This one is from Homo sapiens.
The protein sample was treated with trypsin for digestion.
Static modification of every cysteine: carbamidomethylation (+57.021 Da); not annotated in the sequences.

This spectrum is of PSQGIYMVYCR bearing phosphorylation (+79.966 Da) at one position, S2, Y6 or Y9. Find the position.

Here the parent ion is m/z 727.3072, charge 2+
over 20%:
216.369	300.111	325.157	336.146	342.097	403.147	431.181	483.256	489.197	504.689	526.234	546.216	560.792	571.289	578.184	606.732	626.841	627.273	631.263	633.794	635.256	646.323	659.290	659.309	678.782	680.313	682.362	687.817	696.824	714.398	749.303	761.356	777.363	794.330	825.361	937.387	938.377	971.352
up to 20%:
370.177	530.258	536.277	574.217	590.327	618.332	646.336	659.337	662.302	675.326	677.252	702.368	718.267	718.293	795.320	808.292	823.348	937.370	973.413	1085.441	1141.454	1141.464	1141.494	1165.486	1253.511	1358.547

For y3 at 578.184, b6 at 646.323 and b7 at 777.363, Y9 gives a match and placement on Y6 gives none. Judged by y3 at 578.184, y9(2+) at 635.256 and b6 at 646.323, the fit is to Y9 and not to S2. The modification is on Y9: PSQGIYMVY[+79.9663]CR.

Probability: 0.99
Peak labels: 578.184 is y3; 677.252 is y4; 808.292 is y5; 971.352 is y6; 1141.454 is y8; 635.256 is y9(2+); 678.782 is y10(2+); 370.177 is b4; 483.256 is b5; 646.323 is b6; 777.363 is b7; 618.332 is a6; 718.293 is prec-18(2+)